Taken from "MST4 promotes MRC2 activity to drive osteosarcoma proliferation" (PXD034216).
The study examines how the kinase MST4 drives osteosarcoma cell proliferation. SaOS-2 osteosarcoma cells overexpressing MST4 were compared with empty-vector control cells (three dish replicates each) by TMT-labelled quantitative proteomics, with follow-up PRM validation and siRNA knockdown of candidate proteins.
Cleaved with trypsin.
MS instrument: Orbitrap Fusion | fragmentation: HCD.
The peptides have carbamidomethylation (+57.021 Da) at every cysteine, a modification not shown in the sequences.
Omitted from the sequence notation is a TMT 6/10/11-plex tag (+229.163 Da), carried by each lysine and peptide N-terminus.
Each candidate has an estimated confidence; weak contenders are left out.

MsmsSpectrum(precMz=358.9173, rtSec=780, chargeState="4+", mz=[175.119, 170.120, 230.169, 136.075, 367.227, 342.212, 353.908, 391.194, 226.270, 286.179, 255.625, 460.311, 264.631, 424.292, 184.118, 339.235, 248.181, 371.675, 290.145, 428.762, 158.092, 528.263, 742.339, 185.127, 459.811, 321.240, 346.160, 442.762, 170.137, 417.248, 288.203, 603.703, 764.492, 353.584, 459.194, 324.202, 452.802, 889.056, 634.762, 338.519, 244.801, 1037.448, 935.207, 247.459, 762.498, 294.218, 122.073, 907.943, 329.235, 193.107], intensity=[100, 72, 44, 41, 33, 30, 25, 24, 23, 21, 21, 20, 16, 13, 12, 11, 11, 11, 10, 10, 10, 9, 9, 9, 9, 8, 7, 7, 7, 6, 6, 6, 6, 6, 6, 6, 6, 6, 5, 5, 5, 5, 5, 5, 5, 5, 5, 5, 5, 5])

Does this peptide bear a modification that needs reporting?
No, none to report.

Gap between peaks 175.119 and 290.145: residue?
The residue mass of aspartate (D) is 115.027, which matches the gap of 115.026.

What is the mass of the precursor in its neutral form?
1431.640 Da, where the mass equals 4 times (m/z − 1.00728).

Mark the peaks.
175.119 (y1 +R); 290.145 (y2 +D); 391.194 (y3 +T); 264.631 (y4 2+ +H); 346.160 (y5 2+ +Y); 367.227 (b1 +H); 184.118 (b1 2+); 742.339 (b4 +MED); 371.675 (b4 2+); 158.092 (y1-NH3); 255.625 (y4-H2O 2+); 459.194 (y7-H2O 2+); 339.235 (a1); 136.075 (imm(Y)); 230.169 (whole tag)

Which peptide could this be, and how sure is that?
HMEDYHTDR
Confidence: very strong

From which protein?
Rho guanine nucleotide exchange factor 7 (ARHGEF7, Q14155), residues 423 to 431.

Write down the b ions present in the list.
b1 and b4.

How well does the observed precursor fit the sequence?
The theoretical m/z is 358.9174, which gives an error of -0.2 ppm.

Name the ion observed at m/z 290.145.
Ion y2 is the peak at m/z 290.145: the last 2 residues (DR), charge 1+.